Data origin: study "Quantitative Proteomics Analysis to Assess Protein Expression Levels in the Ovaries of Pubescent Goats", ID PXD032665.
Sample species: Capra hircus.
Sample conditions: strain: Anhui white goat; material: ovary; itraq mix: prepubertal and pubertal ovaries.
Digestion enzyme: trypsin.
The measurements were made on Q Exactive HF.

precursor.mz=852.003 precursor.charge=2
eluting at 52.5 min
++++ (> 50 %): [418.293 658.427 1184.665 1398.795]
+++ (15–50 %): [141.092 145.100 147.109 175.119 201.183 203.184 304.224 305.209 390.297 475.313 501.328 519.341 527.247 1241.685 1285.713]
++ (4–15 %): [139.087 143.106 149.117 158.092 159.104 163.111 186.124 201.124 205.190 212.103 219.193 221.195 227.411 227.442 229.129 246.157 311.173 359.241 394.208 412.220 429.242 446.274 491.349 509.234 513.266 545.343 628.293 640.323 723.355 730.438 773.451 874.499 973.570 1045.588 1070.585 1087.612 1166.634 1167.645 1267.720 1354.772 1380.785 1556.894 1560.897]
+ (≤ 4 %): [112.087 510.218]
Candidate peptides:
#1 (itraq8)-LTPNVTDIVSIAR 99%
Modifications: an iTRAQ 8-plex tag on the N-terminus
Elemental formula: C68[13C]7H131N20[15N]O23
Explained intensity: 60%
Observed mass: 1701.991 Da
Residues the ladder does not order: none
Fragment assignments:
175.119 y(1)
246.157 y(2)
359.241 y(3)
446.274 y(4)
545.343 y(5)
658.427 y(6)
773.451 y(7)
874.499 y(8)
973.570 y(9)
1087.612 y(10)
1184.665 y(11)
1285.713 y(12)
418.293 b(1)
519.341 b(2)
730.438 b(4)
1045.588 b(7)
158.092 y(1)-NH3
229.129 y(2)-NH3
429.242 y(4)-NH3
1070.585 y(10)-NH3
1167.645 y(11)-NH3
501.328 b(2)-H2O
390.297 a(1)
491.349 a(2)
201.124 int VT
212.103 int PN
311.173 int PNV
412.220 int TPNV
527.247 int PNVTD
112.087 Imm-R-NH3